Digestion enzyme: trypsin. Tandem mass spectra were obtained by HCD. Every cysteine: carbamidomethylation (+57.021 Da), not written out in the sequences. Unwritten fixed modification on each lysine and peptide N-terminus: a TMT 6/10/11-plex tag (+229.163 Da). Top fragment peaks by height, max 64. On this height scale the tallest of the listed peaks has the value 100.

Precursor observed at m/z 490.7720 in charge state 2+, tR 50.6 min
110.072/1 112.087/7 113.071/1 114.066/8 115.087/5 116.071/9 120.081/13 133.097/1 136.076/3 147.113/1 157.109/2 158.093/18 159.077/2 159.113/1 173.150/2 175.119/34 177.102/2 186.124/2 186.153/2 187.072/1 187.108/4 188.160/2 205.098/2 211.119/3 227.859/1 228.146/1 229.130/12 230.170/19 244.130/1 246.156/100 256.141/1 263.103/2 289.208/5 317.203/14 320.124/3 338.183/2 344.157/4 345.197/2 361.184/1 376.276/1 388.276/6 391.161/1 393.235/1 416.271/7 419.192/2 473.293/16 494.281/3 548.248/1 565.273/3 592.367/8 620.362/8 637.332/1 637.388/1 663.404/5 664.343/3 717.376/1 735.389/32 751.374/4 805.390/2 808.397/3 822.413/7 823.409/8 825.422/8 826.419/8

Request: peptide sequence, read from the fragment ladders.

Precursor neutral mass is 979.529 Da (m/z 490.7720, charge state 2+).

The y-ion series, read from the C-terminus, with a start of 19.018 (water plus a proton):
y1 175.119: +156.101 = R
y2 246.156: +71.037 = A
y3 361.184: +115.028 = D
y5 565.273: +204.089 = a gap that may be F + G (this step gives no order)
y6 664.343: +99.070 = V
From the last y ion to the whole peptide (MH+): 316.19 = S with the terminal +229.16

Beginning at a proton (1.007), read the b ions from the N-terminus:
b1 317.203: +316.196 = S with the terminal +229.16
b2 416.271: +99.068 = V
b3 473.293: +57.022 = G
b4 620.362: +147.069 = F
b5 735.389: +115.027 = D
Taking water and the last b ion from MH+ leaves 227.14 = a gap that may be A + R, or L/I + N, or Q + V (this step gives no order)

Matched peptide: SVGFDAR. Calculated mass: 979.529 Da.

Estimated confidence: 99%
Assignments: 175.12 -> y1, 246.16 -> y2, 361.18 -> y3, 565.27 -> y5, 664.34 -> y6, 317.20 -> b1, 416.27 -> b2, 473.29 -> b3, 620.36 -> b4, 735.39 -> b5, 157.11 -> y1-H2O, 158.09 -> y1-NH3, 228.15 -> y2-H2O, 229.13 -> y2-NH3, 344.16 -> y3-NH3, 548.25 -> y5-NH3, 717.38 -> b5-H2O, 289.21 -> a1, 388.28 -> a2, 592.37 -> a4, 159.08 -> int DA-CO, 177.10 -> int GF-CO, 187.07 -> int DA, 205.10 -> int GF, 263.10 -> int FD, 320.12 -> int GFD, 391.16 -> int GFDA, 419.19 -> int VGFD, 112.09 -> imm. R-NH3, 120.08 -> imm. F, 230.17 -> tag ion